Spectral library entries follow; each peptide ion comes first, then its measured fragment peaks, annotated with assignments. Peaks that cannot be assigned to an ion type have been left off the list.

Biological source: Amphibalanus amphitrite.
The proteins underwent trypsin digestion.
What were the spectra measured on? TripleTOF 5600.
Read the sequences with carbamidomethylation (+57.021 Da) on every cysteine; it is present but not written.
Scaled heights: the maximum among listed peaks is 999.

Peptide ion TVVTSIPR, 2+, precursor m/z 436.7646
173.135: 390 a2;
201.129: 267 b2;
202.130: 10 b2 M+1;
255.148: 45 y2-NH3;
272.177: 44 y2;
300.197: 37 b3;
336.713: 21 y6++;
385.260: 31 y3;
386.243: 14 y7++;
401.234: 13 b4;
472.292: 193 y4;
573.337: 389 y5;
654.402: 45 y6-H2O;
672.409: 999 y6;
771.475: 26 y7
Assignment confidence: 99%